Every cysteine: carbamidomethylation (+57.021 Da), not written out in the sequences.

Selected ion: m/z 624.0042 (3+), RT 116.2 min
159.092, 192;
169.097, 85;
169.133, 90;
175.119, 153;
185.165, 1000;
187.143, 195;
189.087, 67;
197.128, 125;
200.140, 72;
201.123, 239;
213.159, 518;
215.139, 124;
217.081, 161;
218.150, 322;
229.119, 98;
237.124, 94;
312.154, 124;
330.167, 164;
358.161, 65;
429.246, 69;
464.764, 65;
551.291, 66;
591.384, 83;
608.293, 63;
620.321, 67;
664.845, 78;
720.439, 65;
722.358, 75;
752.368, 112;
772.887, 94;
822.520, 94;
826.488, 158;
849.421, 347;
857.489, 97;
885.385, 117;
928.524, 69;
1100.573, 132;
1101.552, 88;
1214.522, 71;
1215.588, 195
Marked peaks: 218.15 y2, 591.38 y5, 720.44 y6, 857.49 y7, 429.25 y7^2+, 928.52 y8, 464.76 y8^2+, 1100.57 y10, 1215.59 y11, 608.29 y11^2+, 664.85 y12^2+, 722.36 y13^2+, 772.89 y14^2+, 213.16 b2, 200.14 y2-H2O, 201.12 y2-NH3, 185.17 a2, 187.14 int(IT-CO), 189.09 int(TD-CO), 197.13 int(IT-H2O), 215.14 int(IT), 217.08 int(TD), 229.12 int(DL), 312.15 int(ITD-H2O), 330.17 int(ITD)
Peptide: LVITDLDGN[+0.9840]AHEFLIAK, probability 98%
Theoretical neutral mass: 1868.9884 Da
Precursor error: +1.3 ppm
Intensity explained: 70%
Bond coverage: 11 of 16
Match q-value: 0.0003
Protein: DNA-directed RNA polymerase subunit beta' (rpoC, Q1LI21)

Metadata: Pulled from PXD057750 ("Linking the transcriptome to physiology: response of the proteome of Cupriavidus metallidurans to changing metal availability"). This sample is of Cupriavidus metallidurans CH34 origin. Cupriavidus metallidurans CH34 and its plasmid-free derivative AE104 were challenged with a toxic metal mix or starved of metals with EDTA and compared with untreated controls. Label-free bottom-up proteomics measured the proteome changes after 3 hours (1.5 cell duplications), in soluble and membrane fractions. Sample conditions: medium: Tris-buffered mineral salt medium with sodium gluconate. Digestion enzyme: trypsin. Instrument: Orbitrap Exploris 480 (fragmentation by HCD).